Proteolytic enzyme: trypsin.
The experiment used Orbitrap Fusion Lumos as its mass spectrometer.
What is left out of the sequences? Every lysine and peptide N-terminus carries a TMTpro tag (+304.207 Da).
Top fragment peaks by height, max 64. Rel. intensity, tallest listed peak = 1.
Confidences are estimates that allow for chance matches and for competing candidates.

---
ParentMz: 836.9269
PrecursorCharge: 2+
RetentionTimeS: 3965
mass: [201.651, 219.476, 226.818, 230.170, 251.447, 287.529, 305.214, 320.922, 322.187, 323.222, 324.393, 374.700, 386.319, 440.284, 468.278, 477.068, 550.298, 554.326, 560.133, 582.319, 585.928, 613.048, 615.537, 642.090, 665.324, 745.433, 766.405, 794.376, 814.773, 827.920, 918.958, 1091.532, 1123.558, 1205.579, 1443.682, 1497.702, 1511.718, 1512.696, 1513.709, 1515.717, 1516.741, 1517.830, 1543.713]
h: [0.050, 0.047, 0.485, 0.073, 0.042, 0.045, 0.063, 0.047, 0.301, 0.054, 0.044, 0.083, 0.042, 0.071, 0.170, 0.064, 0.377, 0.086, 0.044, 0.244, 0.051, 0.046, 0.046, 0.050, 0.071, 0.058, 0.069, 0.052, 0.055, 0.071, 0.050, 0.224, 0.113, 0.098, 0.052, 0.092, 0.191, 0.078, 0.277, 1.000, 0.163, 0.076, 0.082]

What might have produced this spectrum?
YNPSIEDVEFR
Conf.: 0.99
Also possible: none close

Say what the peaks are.
cleaved tag: 305.21
y2: 322.19
a1: 440.28
b1: 468.28
y4: 550.30
a2: 554.33
b2: 582.32
y5: 665.32
b4: 766.41
p-H2O(2+): 827.92
y9: 1091.53
b7: 1123.56
y10: 1205.58

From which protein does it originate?
DUF4476 domain-containing protein (Bd0078, Q6MRK0), residues 52 to 62.

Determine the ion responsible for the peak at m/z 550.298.
The identity of the m/z 550.298 peak is y4: the last 4 residues (VEFR), charge 1+.

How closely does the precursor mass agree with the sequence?
The computed m/z is 836.9287; the error is therefore -2.2 ppm.

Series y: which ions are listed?
y2, y4, y5, y9 and y10.